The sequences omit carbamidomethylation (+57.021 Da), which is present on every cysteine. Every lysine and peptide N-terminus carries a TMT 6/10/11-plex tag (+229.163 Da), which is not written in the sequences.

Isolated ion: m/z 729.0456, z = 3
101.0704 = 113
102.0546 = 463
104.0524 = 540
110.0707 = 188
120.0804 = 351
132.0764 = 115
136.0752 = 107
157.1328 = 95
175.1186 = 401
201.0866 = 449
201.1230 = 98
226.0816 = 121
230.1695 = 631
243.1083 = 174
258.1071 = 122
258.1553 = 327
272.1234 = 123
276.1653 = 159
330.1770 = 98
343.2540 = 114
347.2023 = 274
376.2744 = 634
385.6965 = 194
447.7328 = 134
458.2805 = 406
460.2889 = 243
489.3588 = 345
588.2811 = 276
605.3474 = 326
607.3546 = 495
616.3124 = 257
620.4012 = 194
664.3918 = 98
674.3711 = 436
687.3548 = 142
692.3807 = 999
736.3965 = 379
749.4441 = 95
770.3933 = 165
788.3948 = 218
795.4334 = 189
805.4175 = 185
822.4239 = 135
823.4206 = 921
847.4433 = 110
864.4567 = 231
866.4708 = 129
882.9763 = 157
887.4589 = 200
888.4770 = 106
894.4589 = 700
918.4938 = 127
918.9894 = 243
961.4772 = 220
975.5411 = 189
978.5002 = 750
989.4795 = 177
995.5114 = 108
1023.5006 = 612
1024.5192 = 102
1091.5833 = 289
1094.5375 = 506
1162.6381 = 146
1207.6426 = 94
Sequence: LDFSMAEALNQEFLATR - 0.99
Molecular formula: C94[13C]4H154N23[15N]O30S
Matched intensity: 69%
Bond coverage: 16 of 16
Precursor neutral mass: 2184.115 Da
Residues the ladder does not order: none
Assigned peaks: {"101.0704": "imm. Q", "102.0546": "imm. E", "104.0524": "imm. M", "120.0804": "imm. F", "175.1186": "y1", "201.0866": "int AE", "230.1695": "cleaved tag", "243.1083": "int NQ", "258.1071": "int QE", "258.1553": "y2-H2O", "272.1234": "int AEA", "276.1653": "y2", "330.1770": "y3-NH3", "343.2540": "b1", "347.2023": "y3", "458.2805": "b2", "460.2889": "y4", "605.3474": "b3", "607.3546": "y5", "674.3711": "b4-H2O", "692.3807": "b4", "736.3965": "y6", "805.4175": "b5-H2O", "823.4206": "b5", "864.4567": "y7", "894.4589": "b6", "961.4772": "y8-NH3", "978.5002": "y8", "995.5114": "a7", "1023.5006": "b7", "1091.5833": "y9", "1094.5375": "b8"}

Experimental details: Sample organism: Rattus norvegicus. Experimental condition: strain: INS-1E; material: cell lysate; medium: Krebs-Ringer bicarbonate HEPES buffer; extract: TiO2 phosphopeptide-enriched; multiplexed conditions: high glucose 16.7 mM and low glucose 2.5 mM at 5, 30 and 60 min. Digestion of the proteins employed trypsin. The data come from LTQ Orbitrap Elite.